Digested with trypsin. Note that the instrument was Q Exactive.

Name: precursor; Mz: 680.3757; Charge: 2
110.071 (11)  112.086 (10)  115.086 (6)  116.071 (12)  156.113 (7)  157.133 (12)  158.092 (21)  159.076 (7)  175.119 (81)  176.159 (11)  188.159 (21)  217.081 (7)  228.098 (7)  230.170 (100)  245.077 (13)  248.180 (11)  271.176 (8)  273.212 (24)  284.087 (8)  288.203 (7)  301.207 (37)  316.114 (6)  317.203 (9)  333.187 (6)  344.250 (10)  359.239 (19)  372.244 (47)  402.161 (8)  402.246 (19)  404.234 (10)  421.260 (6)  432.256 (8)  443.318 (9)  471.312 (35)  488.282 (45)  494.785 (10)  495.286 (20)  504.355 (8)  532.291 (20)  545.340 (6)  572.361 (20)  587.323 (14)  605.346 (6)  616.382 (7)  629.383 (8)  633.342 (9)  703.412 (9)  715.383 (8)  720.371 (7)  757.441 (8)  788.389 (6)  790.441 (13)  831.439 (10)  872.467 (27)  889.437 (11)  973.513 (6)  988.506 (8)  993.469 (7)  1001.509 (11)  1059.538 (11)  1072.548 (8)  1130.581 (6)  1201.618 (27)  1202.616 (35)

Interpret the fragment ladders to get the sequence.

The precursor at m/z 680.3757, charge 2+, has a neutral mass of 1358.737 Da.

The y series goes from the C-terminus, and its starting value is water plus a proton (19.018):
y1 175.119: +156.101 = R
y2 288.203: +113.084 = L/I
y3 359.239: +71.036 = A
y4 488.282: +129.043 = E
y? 788.389: +300.107 = perhaps H + Y, or N + W (order unknown)
y? 889.437: +101.048 = T
y? 988.506: +99.069 = V
y? 1059.538: +71.032 = A
Between the last y ion and the whole peptide (MH+): 300.21 = A with the terminal +229.16

With a proton (1.007) as the starting point, the b ladder from the N-terminus reads:
b1 301.207: +300.200 = A with the terminal +229.16
b2 372.244: +71.037 = A
b3 471.312: +99.068 = V
b4 572.361: +101.049 = T
b5 629.383: +57.022 = G
b6 757.441: +128.058 = Q
b7 872.467: +115.026 = D
b8 1001.509: +129.042 = E
b9 1072.548: +71.039 = A
Last b -> MH+ - H2O (whole peptide): 269.19 = perhaps L/I + R (order unknown)

With a calculated mass of 1358.736 Da, [TMT6plex]-AAVTGQDEAIR is the matched peptide. The steps do not tell L from I, so the letters chosen there are not shown by the ladders.

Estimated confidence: 99%
Fragment matches: y1 (175.119); y2 (288.203); y3 (359.239); y4 (488.282); y7 (788.389); y8 (889.437); y9 (988.506); y10 (1059.538); b1 (301.207); b2 (372.244); b3 (471.312); b4 (572.361); b5 (629.383); b6 (757.441); b7 (872.467); b8 (1001.509); b9 (1072.548); y1-NH3 (158.092); y2-NH3 (271.176); a1 (273.212); a2 (344.250); a3 (443.318); a8 (973.513); internal TG (159.076); internal DE-CO (217.081); internal DE (245.077); internal DEA (316.114); internal TGQD (402.161); immonium R-NH3 (112.086); intact tag (230.170)